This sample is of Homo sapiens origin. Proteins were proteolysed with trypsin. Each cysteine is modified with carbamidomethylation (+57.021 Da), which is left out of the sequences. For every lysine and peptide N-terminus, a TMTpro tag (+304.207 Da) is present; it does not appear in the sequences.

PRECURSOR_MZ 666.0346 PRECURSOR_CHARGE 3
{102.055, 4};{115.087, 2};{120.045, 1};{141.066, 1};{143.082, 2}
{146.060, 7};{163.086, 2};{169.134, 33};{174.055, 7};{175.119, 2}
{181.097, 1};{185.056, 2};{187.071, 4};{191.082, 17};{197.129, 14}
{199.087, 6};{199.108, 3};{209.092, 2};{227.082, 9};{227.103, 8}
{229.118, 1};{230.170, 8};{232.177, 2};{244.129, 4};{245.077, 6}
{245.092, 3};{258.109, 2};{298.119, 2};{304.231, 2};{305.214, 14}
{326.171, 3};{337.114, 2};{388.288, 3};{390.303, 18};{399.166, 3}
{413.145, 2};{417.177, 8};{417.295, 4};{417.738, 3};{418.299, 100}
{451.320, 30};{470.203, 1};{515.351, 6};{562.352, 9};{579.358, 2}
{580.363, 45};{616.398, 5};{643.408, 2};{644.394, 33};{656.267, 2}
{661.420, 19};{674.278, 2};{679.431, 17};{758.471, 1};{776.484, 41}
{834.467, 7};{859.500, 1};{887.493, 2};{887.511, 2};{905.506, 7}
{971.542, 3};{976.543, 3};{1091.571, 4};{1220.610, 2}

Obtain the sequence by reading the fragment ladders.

The 3+ precursor at m/z 666.0346 corresponds to a neutral mass of 1995.082 Da.

y series, C-terminal residue first, counted from water plus a proton (19.018):
y1 451.320: +432.302 = K(+304.21)
y2 580.363: +129.043 = E
y3 679.431: +99.068 = V
y4 776.484: +97.053 = P
Final y -> MH+: 1219.61 = an unread stretch

Take a proton (1.007) as the start and read the b series from the N-terminus:
b1 418.299: +417.292 = L/I with the terminal +304.21
b2 515.351: +97.052 = P
b3 644.394: +129.043 = E
b4 834.467: +190.073 = W(+3.99)
b5 905.506: +71.039 = A
b6 976.543: +71.037 = A
b7 1091.571: +115.028 = D
b8 1220.610: +129.039 = E

Answer: the peptide is LPEW[+3.9949]AADEPVEK, with calculated mass 1995.081 Da. The mass differences alone cannot distinguish L from I.

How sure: strong
Matched peaks:
m/z 102.055: imm(E)
m/z 115.087: internal AA-CO
m/z 143.082: internal AA
m/z 169.134: internal PV-CO
m/z 187.071: internal AD
m/z 197.129: internal PV
m/z 199.108: internal PE-CO
m/z 209.092: internal PE-H2O
m/z 227.103: internal PE
m/z 229.118: internal VE
m/z 245.077: internal DE
m/z 258.109: internal AAD
m/z 305.214: intact tag
m/z 326.171: internal EPV
m/z 390.303: a1
m/z 399.166: internal PEW[+3.9949]-H2O
m/z 417.177: internal PEW[+3.9949]
m/z 418.299: b1
m/z 451.320: y1
m/z 515.351: b2
m/z 562.352: y2-H2O
m/z 580.363: y2
m/z 616.398: a3
m/z 644.394: b3
m/z 661.420: y3-H2O
m/z 674.278: internal PEW[+3.9949]AAD
m/z 679.431: y3
m/z 758.471: y4-H2O
m/z 776.484: y4
m/z 834.467: b4
m/z 887.493: b5-H2O
m/z 887.511: y5-H2O
m/z 905.506: b5
m/z 976.543: b6
m/z 1091.571: b7
m/z 1220.610: b8